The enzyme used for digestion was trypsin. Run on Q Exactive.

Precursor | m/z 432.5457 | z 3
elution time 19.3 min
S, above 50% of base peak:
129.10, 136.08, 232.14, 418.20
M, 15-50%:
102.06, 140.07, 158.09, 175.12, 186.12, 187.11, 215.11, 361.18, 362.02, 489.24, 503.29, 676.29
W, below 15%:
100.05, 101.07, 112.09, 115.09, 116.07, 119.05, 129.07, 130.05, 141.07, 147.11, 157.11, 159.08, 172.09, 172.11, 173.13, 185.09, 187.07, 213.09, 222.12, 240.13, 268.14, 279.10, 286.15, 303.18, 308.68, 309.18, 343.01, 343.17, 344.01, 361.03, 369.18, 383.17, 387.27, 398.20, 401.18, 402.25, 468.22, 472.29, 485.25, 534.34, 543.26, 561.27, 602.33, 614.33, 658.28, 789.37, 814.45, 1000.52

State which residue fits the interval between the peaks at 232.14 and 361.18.
Gap: 129.04 | Match: glutamate (E) | Residue mass: 129.04

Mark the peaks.
m/z 175.12: y1
m/z 232.14: y2
m/z 361.18: y3
m/z 418.20: y4
m/z 489.24: y5
m/z 602.33: y6
m/z 157.11: y1-H2O
m/z 158.09: y1-NH3
m/z 215.11: y2-NH3
m/z 343.17: y3-H2O
m/z 172.09: y3-H2O++
m/z 401.18: y4-NH3
m/z 213.09: b2-H2O
m/z 398.20: b4-H2O
m/z 676.29: b6-H2O
m/z 789.37: b7-H2O
m/z 102.06: a1
m/z 101.07: internal AG-CO
m/z 129.07: internal AG
m/z 141.07: internal TG-H2O
m/z 159.08: internal TG
m/z 186.12: internal GK
m/z 187.07: internal GE
m/z 279.10: internal YD
m/z 112.09: R-NH3 immonium
m/z 136.08: Y immonium

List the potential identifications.
1) ETGKYDLAGEGR (near certain)

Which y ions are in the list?
y1, y2, y3, y4, y5 and y6.